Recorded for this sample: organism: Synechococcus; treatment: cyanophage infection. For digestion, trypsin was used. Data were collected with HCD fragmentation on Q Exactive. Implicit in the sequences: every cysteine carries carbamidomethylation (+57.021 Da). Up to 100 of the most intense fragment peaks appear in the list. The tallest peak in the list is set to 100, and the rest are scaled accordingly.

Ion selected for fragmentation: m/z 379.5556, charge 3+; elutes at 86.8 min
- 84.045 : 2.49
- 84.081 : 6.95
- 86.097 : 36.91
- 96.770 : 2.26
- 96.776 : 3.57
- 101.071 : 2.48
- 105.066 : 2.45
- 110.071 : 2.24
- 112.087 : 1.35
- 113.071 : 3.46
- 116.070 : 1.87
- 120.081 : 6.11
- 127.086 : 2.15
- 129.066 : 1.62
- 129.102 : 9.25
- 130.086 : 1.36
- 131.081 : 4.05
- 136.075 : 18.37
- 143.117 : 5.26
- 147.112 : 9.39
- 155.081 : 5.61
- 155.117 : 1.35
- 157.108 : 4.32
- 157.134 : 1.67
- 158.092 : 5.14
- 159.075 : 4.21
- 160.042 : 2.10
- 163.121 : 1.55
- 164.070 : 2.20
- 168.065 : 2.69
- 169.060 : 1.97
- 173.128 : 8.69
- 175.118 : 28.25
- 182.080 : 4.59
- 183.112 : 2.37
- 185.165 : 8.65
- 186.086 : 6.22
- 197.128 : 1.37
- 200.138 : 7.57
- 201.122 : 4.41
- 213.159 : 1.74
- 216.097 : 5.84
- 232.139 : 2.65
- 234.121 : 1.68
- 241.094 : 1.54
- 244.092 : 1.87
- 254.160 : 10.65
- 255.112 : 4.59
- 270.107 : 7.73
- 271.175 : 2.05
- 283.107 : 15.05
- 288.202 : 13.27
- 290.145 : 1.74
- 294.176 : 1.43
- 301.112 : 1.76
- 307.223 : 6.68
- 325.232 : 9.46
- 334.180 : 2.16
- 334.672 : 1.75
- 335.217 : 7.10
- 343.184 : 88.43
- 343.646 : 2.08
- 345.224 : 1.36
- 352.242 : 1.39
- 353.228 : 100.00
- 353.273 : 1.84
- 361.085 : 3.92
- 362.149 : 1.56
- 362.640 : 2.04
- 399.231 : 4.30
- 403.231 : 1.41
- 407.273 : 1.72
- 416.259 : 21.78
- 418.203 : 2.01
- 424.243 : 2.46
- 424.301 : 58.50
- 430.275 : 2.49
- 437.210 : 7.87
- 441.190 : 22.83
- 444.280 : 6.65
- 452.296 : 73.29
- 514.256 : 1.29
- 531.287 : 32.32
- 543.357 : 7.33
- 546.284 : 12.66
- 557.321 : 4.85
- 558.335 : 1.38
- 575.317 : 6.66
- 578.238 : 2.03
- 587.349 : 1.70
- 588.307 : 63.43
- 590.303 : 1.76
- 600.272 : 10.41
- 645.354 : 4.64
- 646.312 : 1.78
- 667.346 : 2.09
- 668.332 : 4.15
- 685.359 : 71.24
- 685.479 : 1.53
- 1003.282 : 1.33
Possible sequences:
1) RPVVPGDQLR	0.99
Chemical formula: C49H85N17O14
Cleavages seen: 8 of 9
Precursor neutral mass: 1135.645 Da
Order not shown by the fragments: R1-P2
Annotation: imm(Q-NH3) = 84.045, imm(L/I) = 86.097, imm(Q) = 101.071, imm(R-NH3) = 112.087, internal PG-CO = 127.086, internal PG = 155.081, y_1-H2O = 157.108, y_1-NH3 = 158.092, y_1 = 175.118, internal PV = 197.128, internal DQ-CO = 216.097, internal DQ = 244.092, b_2 = 254.160, internal PGD = 270.107, y_2-NH3 = 271.175, y_2 = 288.202, internal GDQ = 301.112, a_3 = 325.232, y_6-H2O 2+ = 334.180, y_6-NH3 2+ = 334.672, b_3-H2O = 335.217, y_6 2+ = 343.184, b_3 = 353.228, y_3-NH3 = 399.231, y_3 = 416.259, a_4 = 424.301, b_4 = 452.296, y_4-NH3 = 514.256, y_4 = 531.287, y_5 = 588.307, y_6-H2O = 667.346, y_6-NH3 = 668.332, y_6 = 685.359